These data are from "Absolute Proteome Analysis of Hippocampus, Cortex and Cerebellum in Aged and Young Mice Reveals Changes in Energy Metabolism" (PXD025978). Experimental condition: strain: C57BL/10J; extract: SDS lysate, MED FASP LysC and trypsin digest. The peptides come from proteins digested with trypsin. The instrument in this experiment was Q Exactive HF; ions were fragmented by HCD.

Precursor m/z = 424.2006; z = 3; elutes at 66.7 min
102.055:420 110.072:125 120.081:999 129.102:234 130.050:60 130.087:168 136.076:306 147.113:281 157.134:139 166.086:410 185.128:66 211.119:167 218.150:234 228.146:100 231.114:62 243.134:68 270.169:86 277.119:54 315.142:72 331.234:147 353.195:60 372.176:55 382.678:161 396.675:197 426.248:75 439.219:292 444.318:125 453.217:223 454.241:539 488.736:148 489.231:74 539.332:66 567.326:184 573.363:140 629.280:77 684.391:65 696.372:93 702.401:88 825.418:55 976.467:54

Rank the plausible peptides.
{"GDYHRYLAEF": "99%"}

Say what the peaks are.
* 102.055 = immonium E
* 110.072 = immonium H
* 120.081 = immonium F
* 136.076 = immonium Y
* 166.086 = y1
* 277.119 = y2-H2O
* 315.142 = b5++
* 396.675 = b6++
* 453.217 = b7++
* 488.736 = b8++
* 629.280 = b5
* 976.467 = b8

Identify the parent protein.
14-3-3 protein epsilon (Ywhae, P62259), residues 126 to 135.

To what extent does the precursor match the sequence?
The m/z calculates to 424.1999, so the error is +1.7 ppm.

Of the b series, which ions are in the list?
b5, b6, b7 and b8.